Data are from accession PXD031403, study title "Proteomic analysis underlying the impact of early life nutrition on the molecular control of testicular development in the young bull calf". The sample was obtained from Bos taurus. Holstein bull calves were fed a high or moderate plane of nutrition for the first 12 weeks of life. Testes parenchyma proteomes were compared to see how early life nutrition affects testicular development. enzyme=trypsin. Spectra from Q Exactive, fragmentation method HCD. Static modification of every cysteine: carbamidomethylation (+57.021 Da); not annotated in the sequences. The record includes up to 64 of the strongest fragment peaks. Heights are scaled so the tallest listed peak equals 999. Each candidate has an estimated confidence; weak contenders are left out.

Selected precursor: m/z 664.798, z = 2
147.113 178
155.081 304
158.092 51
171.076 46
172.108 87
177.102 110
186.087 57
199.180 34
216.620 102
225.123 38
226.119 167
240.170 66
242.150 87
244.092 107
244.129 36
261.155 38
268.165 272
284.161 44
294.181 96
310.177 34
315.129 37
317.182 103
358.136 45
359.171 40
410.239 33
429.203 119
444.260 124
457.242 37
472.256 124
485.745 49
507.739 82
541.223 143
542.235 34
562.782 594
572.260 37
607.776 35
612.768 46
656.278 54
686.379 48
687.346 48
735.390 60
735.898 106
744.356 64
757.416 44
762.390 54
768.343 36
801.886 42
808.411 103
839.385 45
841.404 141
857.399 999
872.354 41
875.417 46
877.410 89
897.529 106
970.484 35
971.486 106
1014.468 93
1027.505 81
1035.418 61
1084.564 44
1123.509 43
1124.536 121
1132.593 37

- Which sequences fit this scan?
  * NAEHDGTFYFK | 0.99

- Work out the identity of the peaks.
  m/z 147.113: y1
m/z 158.092: a2
m/z 186.087: b2
m/z 294.181: y2
m/z 315.129: b3
m/z 457.242: y3
m/z 507.739: y8(2+)
m/z 572.260: y9(2+)
m/z 607.776: y10(2+)
m/z 656.278: p-NH3(2+)
m/z 687.346: y5-H2O
m/z 762.390: y6
m/z 872.354: b8
m/z 877.410: y7
m/z 1014.468: y8
m/z 1035.418: b9

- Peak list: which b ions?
  b2, b3, b8 and b9.

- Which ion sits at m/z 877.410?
  What appears at m/z 877.410 is y7, namely the last 7 residues (DGTFYFK), charge 1+.

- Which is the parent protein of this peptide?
  Kininogen-2 (KNG2, P01045), residues 287 to 297.